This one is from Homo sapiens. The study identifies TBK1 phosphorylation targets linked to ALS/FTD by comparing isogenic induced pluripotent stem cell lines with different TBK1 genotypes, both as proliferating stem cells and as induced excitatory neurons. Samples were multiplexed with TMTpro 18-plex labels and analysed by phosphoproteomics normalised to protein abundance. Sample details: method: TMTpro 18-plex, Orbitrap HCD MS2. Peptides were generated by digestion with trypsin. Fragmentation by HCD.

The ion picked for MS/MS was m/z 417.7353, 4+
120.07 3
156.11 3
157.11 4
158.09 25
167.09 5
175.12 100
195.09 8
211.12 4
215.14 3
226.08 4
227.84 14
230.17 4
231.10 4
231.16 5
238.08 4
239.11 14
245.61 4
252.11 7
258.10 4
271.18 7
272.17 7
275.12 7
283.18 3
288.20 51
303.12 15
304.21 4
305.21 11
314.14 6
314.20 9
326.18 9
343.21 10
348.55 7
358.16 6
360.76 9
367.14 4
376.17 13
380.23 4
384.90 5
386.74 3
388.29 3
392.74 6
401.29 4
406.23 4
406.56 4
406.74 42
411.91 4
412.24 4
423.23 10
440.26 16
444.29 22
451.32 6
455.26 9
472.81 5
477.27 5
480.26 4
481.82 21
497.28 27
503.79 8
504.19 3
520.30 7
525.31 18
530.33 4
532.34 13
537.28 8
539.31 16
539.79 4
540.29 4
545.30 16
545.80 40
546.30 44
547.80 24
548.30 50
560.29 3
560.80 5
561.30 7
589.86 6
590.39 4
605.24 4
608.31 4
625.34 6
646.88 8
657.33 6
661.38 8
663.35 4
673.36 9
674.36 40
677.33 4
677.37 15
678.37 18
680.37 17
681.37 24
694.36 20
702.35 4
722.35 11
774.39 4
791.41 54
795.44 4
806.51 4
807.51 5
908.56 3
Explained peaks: [(211.12, "a2+"), (239.11, "b2+"), (245.61, "b4++"), (303.12, "b5++"), (304.21, "y2++"), (305.21, "cleaved tag"), (358.16, "b3-H2O+"), (360.76, "y3++"), (376.17, "b3+"), (451.32, "y1+"), (472.81, "y5-H2O++"), (477.27, "y9+++"), (481.82, "y5++"), (532.34, "y6++"), (589.86, "y7++"), (590.39, "y2-NH3+"), (605.24, "b5+"), (646.88, "y8++")]
Sequence: THHNDTELIRK[+304.2071] (confidence 90%)
Mods: a TMTpro tag on K11 | Elemental formula: C65[13C]7H119N21[15N]2O22 | Monoisotopic mass: 1666.9076 Da | Precursor error: +2.7 ppm | Intensity explained: 13% | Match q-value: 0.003 | Organism: Homo sapiens | Observed mass: 1666.912 Da